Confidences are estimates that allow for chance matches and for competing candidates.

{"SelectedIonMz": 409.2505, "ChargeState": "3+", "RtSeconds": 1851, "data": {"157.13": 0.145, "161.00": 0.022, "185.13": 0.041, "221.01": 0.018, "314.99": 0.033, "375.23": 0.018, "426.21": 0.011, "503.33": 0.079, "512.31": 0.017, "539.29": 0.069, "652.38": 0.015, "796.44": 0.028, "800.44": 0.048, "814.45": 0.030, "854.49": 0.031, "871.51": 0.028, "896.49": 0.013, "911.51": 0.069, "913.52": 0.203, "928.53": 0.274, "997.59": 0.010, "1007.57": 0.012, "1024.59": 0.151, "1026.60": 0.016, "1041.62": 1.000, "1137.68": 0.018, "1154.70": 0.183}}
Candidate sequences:
  ALLGPRDTRVK | 99%
Formula: C53H96N18O15
Calculated mass: 1224.7303 Da
Precursor error: -0.5 ppm
Share of listed intensity explained: 79%
Cleavages seen: 5 of 10
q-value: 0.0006
Observed mass: 1224.730 Da
Order taken from the database: P5-D7, T8-K11
Assigned peaks: y9 = 1041.62 | y8 = 928.53 | y10 = 1154.70 | y9-NH3 = 1024.59 | a2 = 157.13 | y4 = 503.33 | y8-NH3 = 911.51 | b2 = 185.13 | y7-NH3 = 854.49 | y7 = 871.51 | y10-NH3 = 1137.68 | y9-H2O++ = 512.31 | GPRD internal = 426.21

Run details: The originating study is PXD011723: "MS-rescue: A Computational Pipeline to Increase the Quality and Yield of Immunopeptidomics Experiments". In terms of species, the sample is from Homo sapiens. These peptides were analyzed without prior protease digestion. The spectra were recorded on Orbitrap Fusion Lumos.